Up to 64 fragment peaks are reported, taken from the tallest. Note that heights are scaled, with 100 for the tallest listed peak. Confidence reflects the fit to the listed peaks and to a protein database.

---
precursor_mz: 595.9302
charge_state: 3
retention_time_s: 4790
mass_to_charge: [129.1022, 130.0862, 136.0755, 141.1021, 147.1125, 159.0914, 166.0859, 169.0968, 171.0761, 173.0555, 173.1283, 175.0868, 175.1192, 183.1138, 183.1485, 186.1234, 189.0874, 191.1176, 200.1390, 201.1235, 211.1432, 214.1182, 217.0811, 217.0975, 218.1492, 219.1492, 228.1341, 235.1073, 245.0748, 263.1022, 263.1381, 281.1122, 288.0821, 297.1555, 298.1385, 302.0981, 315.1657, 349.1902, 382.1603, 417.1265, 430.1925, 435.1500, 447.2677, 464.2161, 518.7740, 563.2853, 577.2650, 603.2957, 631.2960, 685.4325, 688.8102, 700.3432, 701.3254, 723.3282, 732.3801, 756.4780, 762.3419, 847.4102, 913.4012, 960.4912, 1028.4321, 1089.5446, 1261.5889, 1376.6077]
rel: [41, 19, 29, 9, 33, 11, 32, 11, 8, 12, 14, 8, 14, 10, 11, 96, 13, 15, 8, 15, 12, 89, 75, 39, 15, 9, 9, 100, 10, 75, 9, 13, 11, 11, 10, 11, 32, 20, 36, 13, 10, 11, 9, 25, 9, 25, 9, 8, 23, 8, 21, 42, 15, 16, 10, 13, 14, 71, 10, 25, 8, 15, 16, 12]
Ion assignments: {"147.1125": "y1", "218.1492": "y2", "349.1902": "y3", "464.2161": "y4", "563.2853": "y5", "700.3432": "y6", "847.4102": "y7", "960.4912": "y8", "1089.5446": "y9", "1261.5889": "y11", "631.2960": "y11^2", "1376.6077": "y12", "688.8102": "y12^2", "762.3419": "y13^2", "263.1022": "b2", "129.1022": "y1-H2O", "130.0862": "y1-NH3", "200.1390": "y2-H2O", "201.1235": "y2-NH3", "235.1073": "a2", "288.0821": "DGD internal", "302.0981": "GDE internal", "417.1265": "DGDE internal", "435.1500": "DFDG internal"}
Likeliest peptide: FDFDGDEIFHVDMAK
Chance of being right: 0.99
PTMs: none; Formula: C81H112N18O26S; Share of listed intensity explained: 46%; Protein's organism: Homo sapiens

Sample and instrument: The sample is from Homo sapiens. Conditions of this sample: material: lung tissue; clinical group: lung adenocarcinoma tumor; method: nanoLC-MS/MS, Q Exactive Plus, data-dependent, label-free. Precursors were fragmented using HCD.